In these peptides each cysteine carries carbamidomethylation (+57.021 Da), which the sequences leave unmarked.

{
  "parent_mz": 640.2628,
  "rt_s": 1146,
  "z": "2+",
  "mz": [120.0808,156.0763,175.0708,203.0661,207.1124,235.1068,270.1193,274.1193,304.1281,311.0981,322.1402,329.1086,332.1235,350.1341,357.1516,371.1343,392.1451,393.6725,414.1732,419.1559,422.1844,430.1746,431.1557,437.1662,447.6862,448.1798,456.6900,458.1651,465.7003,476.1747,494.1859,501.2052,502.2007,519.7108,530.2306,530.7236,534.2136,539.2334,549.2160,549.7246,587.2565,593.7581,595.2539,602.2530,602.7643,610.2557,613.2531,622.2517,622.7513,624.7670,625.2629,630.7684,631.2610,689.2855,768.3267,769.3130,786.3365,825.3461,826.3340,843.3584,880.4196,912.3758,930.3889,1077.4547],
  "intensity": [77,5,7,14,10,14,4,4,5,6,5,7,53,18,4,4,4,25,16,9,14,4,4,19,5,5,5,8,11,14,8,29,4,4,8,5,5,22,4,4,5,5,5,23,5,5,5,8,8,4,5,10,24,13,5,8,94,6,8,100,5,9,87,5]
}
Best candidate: DSFSGPSTSGSNH
Confidence: 0.99
Modifications: none
Monoisotopic mass: 1278.5113 Da
Intensity explained: 84%
Bond coverage: 11 of 12
Precursor neutral mass: 1278.511 Da
Order taken from the database: D1-S2
Matched peaks: y1 156.0763, y2 270.1193, y3 357.1516, y4 414.1732, y5 501.2052, y6 602.2530, y7 689.2855, y8 786.3365, y8++ 393.6725, y9 843.3584, y9++ 422.1844, y10 930.3889, y10++ 465.7003, y11 1077.4547, y11++ 539.2334, b2 203.0661, b3 350.1341, b4 437.1662, b5 494.1859, y8-H2O 768.3267, y8-NH3 769.3130, y9-H2O 825.3461, y9-NH3 826.3340, y10-H2O 912.3758, y10-H2O++ 456.6900, y11-H2O++ 530.2306, y11-NH3++ 530.7236, b3-H2O 332.1235, b4-H2O 419.1559, b5-H2O 476.1747, a2 175.0708, a3 322.1402, parent-H2O++ 631.2610, internal-SF-CO 207.1124, internal-SF 235.1068, imm. F 120.0808

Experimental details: Experimental condition: run type: standard. Fragmentation | HCD. Source: synthetic peptides.